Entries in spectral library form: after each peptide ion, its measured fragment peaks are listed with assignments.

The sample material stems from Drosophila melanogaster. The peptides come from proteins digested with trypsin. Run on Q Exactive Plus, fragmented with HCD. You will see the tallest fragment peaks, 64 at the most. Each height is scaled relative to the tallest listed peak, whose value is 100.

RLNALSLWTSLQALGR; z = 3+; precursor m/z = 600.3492
m=130.065;h=55
m=132.081;h=8
m=158.092;h=3 "y1-NH3"
m=159.092;h=94 "imm(W)"
m=171.077;h=6
m=173.129;h=9 "int(LS-CO)"
m=175.119;h=8 "y1"
m=187.087;h=11
m=201.123;h=5 "int(LS)"
m=215.114;h=4 "y2-NH3"
m=232.140;h=25 "y2"
m=242.150;h=4 "int(LQ)"
m=263.659;h=6
m=284.160;h=3
m=288.134;h=3 "int(WT)"
m=300.171;h=3 "int(LW)"
m=313.187;h=2 "int(LQA)"
m=319.193;h=6 "b6-H2O²⁺"
m=328.198;h=8 "b6²⁺"
m=329.205;h=3 "y6²⁺"
m=339.145;h=3
m=345.224;h=16 "y3"
m=375.735;h=6 "b7-H2O²⁺"
m=416.262;h=40 "y4"
m=455.272;h=11 "b4"
m=477.780;h=12 "b8²⁺"
m=498.766;h=3
m=519.298;h=3 "b9-H2O²⁺"
m=526.309;h=6
m=527.293;h=10 "y5-NH3"
m=528.303;h=6 "b9²⁺"
m=540.362;h=3 "a5"
m=544.320;h=58 "y5"
m=551.325;h=4 "b5-NH3"
m=553.809;h=5
m=562.814;h=7 "b10-H2O²⁺"
m=568.357;h=15 "b5"
m=594.343;h=3 "prec-H2O³⁺"
m=594.679;h=3 "prec-H2O³⁺ M+1"
m=637.378;h=26 "b6-H2O"
m=655.389;h=36 "b6"
m=657.404;h=31 "y6"
m=726.424;h=2 "y7-H2O"
m=728.413;h=3
m=738.464;h=3
m=740.477;h=29 "a7"
m=744.436;h=67 "y7"
m=768.473;h=100 "b7"
m=809.461;h=4
m=817.974;h=3
m=826.484;h=23
m=828.461;h=3 "y8-NH3"
m=845.484;h=62 "y8"
m=884.499;h=3
m=908.531;h=8
m=926.550;h=12
m=954.552;h=22 "b8"
m=1013.553;h=3 "y9-H2O"
m=1031.563;h=20 "y9"
m=1037.590;h=4 "b9-H2O"
m=1055.599;h=5 "b9"
m=1124.620;h=13 "b10-H2O"
m=1142.630;h=7 "b10"
m=1255.716;h=3 "b11"
Assignment confidence: 0.99

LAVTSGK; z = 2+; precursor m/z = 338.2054
m=55.935;h=4
m=57.071;h=6
m=63.450;h=4
m=63.451;h=44
m=69.071;h=5
m=70.066;h=24
m=71.086;h=4
m=72.082;h=23 "imm(V)"
m=83.086;h=5
m=84.045;h=6
m=84.082;h=21 "imm(K-NH3)"
m=86.094;h=4
m=86.097;h=100 "imm(L/I)"
m=89.072;h=17
m=90.949;h=5
m=97.102;h=4
m=97.168;h=7
m=101.060;h=7
m=109.102;h=5
m=110.072;h=6
m=112.087;h=6
m=114.092;h=5
m=120.081;h=7
m=125.097;h=9
m=128.107;h=35
m=129.103;h=16 "y1-H2O"
m=130.087;h=7 "y1-NH3"
m=136.076;h=6
m=143.107;h=22
m=147.113;h=8 "y1"
m=152.071;h=7
m=157.134;h=27 "a2"
m=159.113;h=5
m=171.113;h=4
m=171.138;h=14
m=173.129;h=26
m=175.119;h=16
m=183.077;h=9
m=185.129;h=19 "b2"
m=198.034;h=8
m=200.103;h=20
m=201.124;h=6
m=215.037;h=14
m=216.045;h=19
m=229.155;h=5
m=232.141;h=5
m=245.125;h=5
m=262.151;h=7
m=273.079;h=12
m=291.167;h=6 "y3"
m=292.679;h=4
m=319.063;h=5
m=321.115;h=9
m=321.157;h=5
m=375.236;h=12
m=392.215;h=6 "y4"
m=418.205;h=17
m=473.321;h=16
m=474.302;h=25
m=491.283;h=24 "y5"
m=519.252;h=11
m=562.321;h=14 "y6"
m=577.331;h=4
m=585.338;h=7
Assignment confidence: 0.99